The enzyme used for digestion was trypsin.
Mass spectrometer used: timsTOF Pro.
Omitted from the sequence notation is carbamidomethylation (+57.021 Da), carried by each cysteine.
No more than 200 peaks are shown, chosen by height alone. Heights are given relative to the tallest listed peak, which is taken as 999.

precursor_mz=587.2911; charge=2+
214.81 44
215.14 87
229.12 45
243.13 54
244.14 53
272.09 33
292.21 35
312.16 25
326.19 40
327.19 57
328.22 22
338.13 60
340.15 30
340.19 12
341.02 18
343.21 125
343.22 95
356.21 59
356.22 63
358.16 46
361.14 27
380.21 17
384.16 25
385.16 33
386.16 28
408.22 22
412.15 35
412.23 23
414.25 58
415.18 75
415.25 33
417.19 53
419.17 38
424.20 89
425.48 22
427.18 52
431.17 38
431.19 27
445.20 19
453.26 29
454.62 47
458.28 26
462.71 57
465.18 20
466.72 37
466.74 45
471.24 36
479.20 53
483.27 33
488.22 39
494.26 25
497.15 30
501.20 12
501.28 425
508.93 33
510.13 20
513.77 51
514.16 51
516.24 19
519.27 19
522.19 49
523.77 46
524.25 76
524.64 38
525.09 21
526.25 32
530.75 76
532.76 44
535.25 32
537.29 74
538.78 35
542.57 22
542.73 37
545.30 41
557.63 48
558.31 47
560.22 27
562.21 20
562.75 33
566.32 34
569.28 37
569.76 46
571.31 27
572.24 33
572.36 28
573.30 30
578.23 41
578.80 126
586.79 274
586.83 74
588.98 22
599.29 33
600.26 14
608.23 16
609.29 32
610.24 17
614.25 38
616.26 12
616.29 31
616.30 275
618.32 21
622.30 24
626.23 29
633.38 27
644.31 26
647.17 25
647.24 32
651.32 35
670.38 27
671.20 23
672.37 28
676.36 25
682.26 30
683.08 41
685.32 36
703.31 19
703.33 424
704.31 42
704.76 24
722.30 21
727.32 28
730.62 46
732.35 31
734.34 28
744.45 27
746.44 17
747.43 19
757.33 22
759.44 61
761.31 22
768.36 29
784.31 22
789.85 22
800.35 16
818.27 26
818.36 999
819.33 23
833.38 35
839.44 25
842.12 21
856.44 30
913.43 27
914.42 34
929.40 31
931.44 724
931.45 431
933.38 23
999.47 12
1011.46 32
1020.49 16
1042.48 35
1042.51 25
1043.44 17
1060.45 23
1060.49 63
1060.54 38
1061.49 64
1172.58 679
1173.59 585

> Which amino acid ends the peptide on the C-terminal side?
That is arginine (R).

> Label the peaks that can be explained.
mz,ion
343.21,y(3) +PAR
414.25,y(4) +A
501.28,y(5) +S
616.30,y(6) +D
703.33,y(7) +S
818.36,y(8) +D
931.45,y(9) +I
1060.49,y(10) +E
530.75,y(10)++
243.13,b(2) +IE
356.22,b(3) +I
471.24,b(4) +D
999.47,b(10)
326.19,y(3)-NH3
483.27,y(5)-H2O
599.29,y(6)-NH3
685.32,y(7)-H2O
800.35,y(8)-H2O
913.43,y(9)-H2O
914.42,y(9)-NH3
1042.48,y(10)-H2O
215.14,a(2)
328.22,a(3)
229.12,int ID
361.14,int SDSA
415.25,y(4) isotope
1061.49,y(10) isotope

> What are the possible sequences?
IEIDSDSAPAR (confidence 99%)

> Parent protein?
ABC transporter ATP-binding protein (CCNA_01769, A0A0H3C913), residues 114 to 124.

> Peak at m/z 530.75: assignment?
Ion y(10)++ is the peak at m/z 530.75: the last 10 residues (EIDSDSAPAR), charge 2+.

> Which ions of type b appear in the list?
b2, b3, b4 and b10.

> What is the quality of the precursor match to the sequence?
Calculated m/z 587.2909 implies an error of +0.3 ppm.